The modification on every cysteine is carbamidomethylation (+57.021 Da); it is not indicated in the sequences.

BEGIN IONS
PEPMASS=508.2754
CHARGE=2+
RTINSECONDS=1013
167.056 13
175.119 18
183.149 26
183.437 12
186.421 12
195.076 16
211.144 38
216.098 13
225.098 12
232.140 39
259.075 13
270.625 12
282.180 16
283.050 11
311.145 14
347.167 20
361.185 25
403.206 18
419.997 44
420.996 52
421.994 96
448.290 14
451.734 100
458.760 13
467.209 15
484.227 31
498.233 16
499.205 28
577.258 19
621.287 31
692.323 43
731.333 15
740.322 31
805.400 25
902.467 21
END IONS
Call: IPIAHHDGR
Assignment confidence: very strong, 99%
Lower-ranked matches: none close
Calculated monoisotopic mass: 1014.5359 Da
Error: +0.3 ppm
Intensity explained: 48%
Bonds covered: 8 of 8
Source protein: Phosphoribosylformylglycinamidine synthase subunit PurQ (purQ, O67190)
Taxon: Aquifex aeolicus
Measured neutral mass: 1014.536 Da
Assignments: 175.119: y1, 183.149: a2, 211.144: b2, 232.140: y2, 282.180: internal-PIA, 311.145: y5²⁺, 347.167: y3, 403.206: y7²⁺, 451.734: y8²⁺, 484.227: y4, 621.287: y5, 692.323: y6, 805.400: y7, 902.467: y8

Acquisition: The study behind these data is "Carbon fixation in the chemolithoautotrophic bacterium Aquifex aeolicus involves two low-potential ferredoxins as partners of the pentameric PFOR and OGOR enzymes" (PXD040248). Derived from Aquifex aeolicus. Proteolytic enzyme: trypsin. Peptides were fragmented with HCD and the spectra were recorded on Q Exactive.